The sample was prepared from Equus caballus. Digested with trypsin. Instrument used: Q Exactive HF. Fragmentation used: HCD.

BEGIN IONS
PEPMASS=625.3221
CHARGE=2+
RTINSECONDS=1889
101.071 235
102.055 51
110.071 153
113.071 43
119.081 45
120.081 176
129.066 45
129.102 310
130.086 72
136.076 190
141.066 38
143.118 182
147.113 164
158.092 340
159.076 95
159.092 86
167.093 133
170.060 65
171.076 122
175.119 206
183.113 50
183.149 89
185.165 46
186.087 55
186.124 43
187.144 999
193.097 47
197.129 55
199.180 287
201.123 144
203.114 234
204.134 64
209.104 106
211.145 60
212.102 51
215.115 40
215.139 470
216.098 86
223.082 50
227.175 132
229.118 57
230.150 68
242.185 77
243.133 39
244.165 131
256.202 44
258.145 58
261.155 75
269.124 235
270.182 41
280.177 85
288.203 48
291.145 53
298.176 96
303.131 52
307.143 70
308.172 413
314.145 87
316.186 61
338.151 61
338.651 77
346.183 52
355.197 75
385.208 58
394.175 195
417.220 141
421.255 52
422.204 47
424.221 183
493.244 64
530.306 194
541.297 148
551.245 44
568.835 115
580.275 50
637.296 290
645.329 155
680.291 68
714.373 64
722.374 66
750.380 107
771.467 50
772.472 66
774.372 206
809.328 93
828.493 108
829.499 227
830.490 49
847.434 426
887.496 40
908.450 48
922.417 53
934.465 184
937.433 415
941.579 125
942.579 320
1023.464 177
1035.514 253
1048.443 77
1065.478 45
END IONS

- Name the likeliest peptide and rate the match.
  TLTSPLGSVSC[+57.0215]K
Assignment confidence: fairly high, 90%

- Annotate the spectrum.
  a2 at 187.14, b2 at 215.14, y8 at 847.43, y1-H2O at 129.10, y6 at 637.30, y10 at 1035.51, y3 at 394.18, y9 at 934.47, y8 2+ at 424.22, y1 at 147.11, internal-PLGSVS at 541.30, y7 at 750.38, b3-H2O at 298.18, internal-SPLG at 355.20, y1-NH3 at 130.09, y2 at 307.14, y4 at 493.24, b3 at 316.19, b4-H2O at 385.21, internal-LGS at 258.15, b2-H2O at 197.13, y5 at 580.28